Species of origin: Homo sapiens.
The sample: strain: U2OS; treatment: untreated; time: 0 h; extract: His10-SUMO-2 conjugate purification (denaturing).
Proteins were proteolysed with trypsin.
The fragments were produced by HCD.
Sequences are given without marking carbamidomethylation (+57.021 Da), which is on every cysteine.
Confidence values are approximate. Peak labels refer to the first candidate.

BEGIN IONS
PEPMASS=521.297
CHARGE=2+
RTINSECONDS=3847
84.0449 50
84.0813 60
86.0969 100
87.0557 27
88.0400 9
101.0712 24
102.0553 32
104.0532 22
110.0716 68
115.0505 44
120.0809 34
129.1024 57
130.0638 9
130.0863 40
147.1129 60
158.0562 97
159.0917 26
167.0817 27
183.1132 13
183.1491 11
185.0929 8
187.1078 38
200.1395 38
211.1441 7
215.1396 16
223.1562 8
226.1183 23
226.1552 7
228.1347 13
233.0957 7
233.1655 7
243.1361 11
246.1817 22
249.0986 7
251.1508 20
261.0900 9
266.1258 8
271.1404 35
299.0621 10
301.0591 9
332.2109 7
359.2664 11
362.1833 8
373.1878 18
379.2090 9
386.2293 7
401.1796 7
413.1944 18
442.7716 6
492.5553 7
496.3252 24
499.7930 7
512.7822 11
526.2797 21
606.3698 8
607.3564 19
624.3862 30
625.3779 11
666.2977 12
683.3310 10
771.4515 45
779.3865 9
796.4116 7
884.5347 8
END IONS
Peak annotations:
| m/z | ion |
|---|---|
| 147.1129 | y(1) +K |
| 246.1817 | y(2) +V |
| 359.2664 | y(3) +I |
| 496.3252 | y(4) +H |
| 624.3862 | y(5) +Q |
| 771.4515 | y(6) +F |
| 386.2293 | y(6)++ |
| 884.5347 | y(7) +L |
| 442.7716 | y(7)++ |
| 158.0562 | b(1) +(+43.01)-N |
| 271.1404 | b(2) +L |
| 683.3310 | b(5) +FQH |
| 796.4116 | b(6) +I |
| 129.1024 | y(1)-H2O |
| 130.0863 | y(1)-NH3 |
| 607.3564 | y(5)-NH3 |
| 401.1796 | b(3)-NH3 |
| 666.2977 | b(5)-NH3 |
| 779.3865 | b(6)-NH3 |
| 512.7822 | parent-NH3++ |
| 223.1562 | int. HI-CO |
| 251.1508 | int. HI |
| 266.1258 | int. QH |
| 379.2090 | int. QHI |
| 413.1944 | int. FQH |
| 526.2797 | int. LFQH |
| 84.0449 | Imm-Q-NH3 |
| 84.0813 | Imm-K-NH3 |
| 86.0969 | Imm-L/I |
| 87.0557 | Imm-N |
| 101.0712 | Imm-Q |
| 110.0716 | Imm-H |
| 120.0809 | Imm-F |
Putative peptide: (+43.01)-NLFQHIVK 99%
Modifications: carbamylation on the N-terminus
Intensity explained: 67%
Cleavages seen: 7 of 7
Neutral mass: 1040.579 Da
Order not fixed by the main ion series: none